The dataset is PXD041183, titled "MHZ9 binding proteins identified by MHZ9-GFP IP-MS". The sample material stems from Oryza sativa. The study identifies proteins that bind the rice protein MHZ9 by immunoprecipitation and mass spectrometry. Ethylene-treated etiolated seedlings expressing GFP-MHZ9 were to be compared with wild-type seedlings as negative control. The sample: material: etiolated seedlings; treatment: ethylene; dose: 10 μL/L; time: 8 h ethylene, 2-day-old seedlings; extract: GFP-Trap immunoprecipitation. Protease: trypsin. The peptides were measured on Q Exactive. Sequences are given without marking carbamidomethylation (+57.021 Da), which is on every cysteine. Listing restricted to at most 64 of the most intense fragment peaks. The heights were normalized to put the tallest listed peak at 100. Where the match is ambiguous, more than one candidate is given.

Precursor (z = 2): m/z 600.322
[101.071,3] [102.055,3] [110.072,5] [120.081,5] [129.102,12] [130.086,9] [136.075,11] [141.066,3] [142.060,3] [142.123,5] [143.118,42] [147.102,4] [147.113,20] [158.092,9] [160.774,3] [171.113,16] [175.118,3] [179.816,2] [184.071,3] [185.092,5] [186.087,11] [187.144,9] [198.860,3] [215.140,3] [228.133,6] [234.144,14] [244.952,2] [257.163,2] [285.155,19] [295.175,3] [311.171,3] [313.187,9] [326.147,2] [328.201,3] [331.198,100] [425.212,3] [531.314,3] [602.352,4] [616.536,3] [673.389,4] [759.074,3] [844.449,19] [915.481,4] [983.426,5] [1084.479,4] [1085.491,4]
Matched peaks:
- y3, 331.198
- a2, 143.118
- y1, 147.113
- b3, 285.155
- y9, 844.449
- b2, 171.113
- y2, 234.144
- y1-18, 129.102
- int. NA, 186.087
- y1-17, 130.086
- y3-18, 313.187
- int. NA-28, 158.092
- int. LN, 228.133
- int. PS, 185.092
- y7, 673.389
- y10, 915.481
- y6, 602.352
- y5, 531.314
- a3, 257.163
Proposed sequence: GLNAGNAASIPSK
Assignment confidence: 0.99
Modified residues: none; Matched intensity: 75%; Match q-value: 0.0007; Observed mass: 1198.629 Da; Order not fixed by the main ion series: G1-L2, G5-N6, S9-I10